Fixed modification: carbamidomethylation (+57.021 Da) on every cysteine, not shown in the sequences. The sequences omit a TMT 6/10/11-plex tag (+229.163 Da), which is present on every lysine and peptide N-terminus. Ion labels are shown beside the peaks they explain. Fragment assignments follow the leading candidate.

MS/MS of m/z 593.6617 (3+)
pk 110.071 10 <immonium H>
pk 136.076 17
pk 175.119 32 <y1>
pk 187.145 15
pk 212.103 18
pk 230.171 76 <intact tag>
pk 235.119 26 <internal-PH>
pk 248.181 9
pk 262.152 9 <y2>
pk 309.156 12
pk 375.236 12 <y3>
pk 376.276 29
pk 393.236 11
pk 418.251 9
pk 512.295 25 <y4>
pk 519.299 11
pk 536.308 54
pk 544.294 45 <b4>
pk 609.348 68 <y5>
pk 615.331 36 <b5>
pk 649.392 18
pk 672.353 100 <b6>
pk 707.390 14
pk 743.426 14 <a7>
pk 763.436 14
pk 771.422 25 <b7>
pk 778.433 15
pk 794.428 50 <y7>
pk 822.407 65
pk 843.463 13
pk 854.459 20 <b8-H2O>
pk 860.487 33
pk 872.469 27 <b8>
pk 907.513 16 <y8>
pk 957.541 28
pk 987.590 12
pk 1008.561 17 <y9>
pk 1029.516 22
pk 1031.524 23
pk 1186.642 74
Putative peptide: AGGEAGVTLGQPHLSR (99%)
Monoisotopic mass: 1777.9638 Da
Matched intensity: 54%
Observed mass: 1777.963 Da

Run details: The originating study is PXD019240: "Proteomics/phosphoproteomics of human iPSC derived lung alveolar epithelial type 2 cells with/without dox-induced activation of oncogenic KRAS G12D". Species of origin: Homo sapiens. Digested with trypsin. Spectra were acquired on Q Exactive HF-X. Note that fragments of known charge are reported as if singly charged.